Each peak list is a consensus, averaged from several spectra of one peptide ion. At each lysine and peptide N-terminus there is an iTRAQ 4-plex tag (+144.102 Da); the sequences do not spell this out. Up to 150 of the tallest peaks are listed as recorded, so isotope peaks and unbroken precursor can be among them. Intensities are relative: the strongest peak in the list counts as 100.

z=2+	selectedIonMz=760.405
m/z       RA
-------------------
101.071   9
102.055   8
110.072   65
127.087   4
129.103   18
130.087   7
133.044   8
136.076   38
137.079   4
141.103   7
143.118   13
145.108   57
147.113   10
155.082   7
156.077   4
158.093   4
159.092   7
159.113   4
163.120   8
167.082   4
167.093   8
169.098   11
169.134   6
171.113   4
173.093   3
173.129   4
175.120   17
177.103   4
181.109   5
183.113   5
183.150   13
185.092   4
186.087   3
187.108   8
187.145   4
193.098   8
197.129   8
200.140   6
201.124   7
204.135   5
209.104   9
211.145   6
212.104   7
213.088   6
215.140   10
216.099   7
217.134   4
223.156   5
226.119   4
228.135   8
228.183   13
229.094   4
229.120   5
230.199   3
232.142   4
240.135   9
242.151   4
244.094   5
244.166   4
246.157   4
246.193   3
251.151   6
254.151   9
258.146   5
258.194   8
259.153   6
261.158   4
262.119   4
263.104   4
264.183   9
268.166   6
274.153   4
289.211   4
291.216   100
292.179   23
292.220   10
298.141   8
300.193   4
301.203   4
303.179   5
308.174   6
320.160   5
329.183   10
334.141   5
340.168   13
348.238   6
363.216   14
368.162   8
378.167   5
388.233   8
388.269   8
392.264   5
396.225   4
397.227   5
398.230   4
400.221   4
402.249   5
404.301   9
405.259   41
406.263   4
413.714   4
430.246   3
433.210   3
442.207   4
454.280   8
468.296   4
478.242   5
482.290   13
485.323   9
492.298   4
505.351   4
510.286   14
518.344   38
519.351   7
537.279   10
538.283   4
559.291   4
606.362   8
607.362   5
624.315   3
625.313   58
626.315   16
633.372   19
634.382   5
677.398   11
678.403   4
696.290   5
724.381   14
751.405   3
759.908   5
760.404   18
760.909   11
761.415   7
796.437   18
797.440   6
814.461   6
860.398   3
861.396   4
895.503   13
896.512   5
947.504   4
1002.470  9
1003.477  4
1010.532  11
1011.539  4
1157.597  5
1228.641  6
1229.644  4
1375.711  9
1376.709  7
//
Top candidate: FAFDVYDINK (near certain, 99%)
Modifications: only the fixed ones; Molecular formula: C67[13C]6H106N14[15N]2O19; Cleavages seen: 9 of 9; Order not fixed by the main ion series: none
Interpreted peaks: Imm-Y at 136.076, Imm-Y iso1 at 137.079, tag ion at 145.108, a1 at 264.183, y1 at 291.216, b1 at 292.179, y1 iso1 at 292.220, internal-AFD at 334.141, b2 at 363.216, internal-DVY at 378.167, y2-NH3 at 388.233, y2 at 405.259, y2 iso1 at 406.263, internal-AFDV at 433.210, a3 at 482.290, b3 at 510.286, y3 at 518.344, y3 iso1 at 519.351, b4 at 625.313, b4 iso1 at 626.315, y4 at 633.372, y4 iso1 at 634.382, b5 at 724.381, prec-H2O(2+) at 751.405, prec(2+) at 760.404, prec(2+) iso1 at 760.909, prec(2+) iso2 at 761.415, y5 at 796.437, y5 iso1 at 797.440, y6 at 895.503, y6 iso1 at 896.512, b7 at 1002.470, b7 iso1 at 1003.477, y7 at 1010.532, y7 iso1 at 1011.539, y8 at 1157.597, y9 at 1228.641, y9 iso1 at 1229.644

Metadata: Sample source (organism): Plasmodium falciparum. MS2 fragmentation method: HCD.